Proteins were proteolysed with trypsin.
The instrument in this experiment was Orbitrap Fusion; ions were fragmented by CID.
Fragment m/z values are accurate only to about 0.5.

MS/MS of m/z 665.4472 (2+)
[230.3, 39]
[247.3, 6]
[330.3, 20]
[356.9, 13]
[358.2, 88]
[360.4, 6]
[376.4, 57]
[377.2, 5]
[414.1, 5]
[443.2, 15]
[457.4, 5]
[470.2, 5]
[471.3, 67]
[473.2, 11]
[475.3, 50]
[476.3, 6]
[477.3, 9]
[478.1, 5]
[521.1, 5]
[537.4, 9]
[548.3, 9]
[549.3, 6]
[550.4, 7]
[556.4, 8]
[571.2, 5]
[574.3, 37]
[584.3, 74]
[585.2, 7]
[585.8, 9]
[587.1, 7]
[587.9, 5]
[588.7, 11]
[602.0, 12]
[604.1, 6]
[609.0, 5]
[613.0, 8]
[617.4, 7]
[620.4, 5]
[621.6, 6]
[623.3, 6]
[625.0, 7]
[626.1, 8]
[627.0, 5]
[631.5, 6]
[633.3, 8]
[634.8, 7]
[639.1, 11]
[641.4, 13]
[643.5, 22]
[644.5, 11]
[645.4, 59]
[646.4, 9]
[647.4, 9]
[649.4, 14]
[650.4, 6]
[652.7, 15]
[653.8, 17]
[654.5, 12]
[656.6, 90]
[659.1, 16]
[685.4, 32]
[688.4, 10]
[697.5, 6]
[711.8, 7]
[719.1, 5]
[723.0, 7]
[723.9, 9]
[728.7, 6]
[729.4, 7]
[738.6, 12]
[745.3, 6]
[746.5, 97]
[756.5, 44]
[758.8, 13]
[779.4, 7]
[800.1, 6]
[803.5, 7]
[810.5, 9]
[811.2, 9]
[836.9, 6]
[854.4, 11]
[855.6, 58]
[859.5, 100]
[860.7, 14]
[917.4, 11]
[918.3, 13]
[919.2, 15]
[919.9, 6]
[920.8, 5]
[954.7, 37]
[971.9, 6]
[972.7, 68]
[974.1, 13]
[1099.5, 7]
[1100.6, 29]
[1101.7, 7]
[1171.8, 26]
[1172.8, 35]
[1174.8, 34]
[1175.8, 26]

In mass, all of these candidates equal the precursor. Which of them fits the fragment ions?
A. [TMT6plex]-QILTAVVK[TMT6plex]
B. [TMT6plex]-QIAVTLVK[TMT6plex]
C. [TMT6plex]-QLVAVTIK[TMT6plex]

[TMT6plex]-QILTAVVK[TMT6plex], option A. Per candidate, the matched b and y ions number 14 for A, 10 for B and 7 for C.

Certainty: very strong
Peak annotations:
ion	m/z
y1	376.4
y2	475.3
y3	574.3
y4	645.4
y5	746.5
y6	859.5
y7	972.7
b1	358.2
b2	471.3
b3	584.3
b4	685.4
b5	756.5
b6	855.6
b7	954.7
y2-H2O	457.4
y5-NH3	729.4
b5-H2O	738.6
a1	330.3
a2	443.2
p-H2O²⁺	656.6
y1 13C	377.2
y2 13C	476.3
b3 13C	585.2
y4 13C	646.4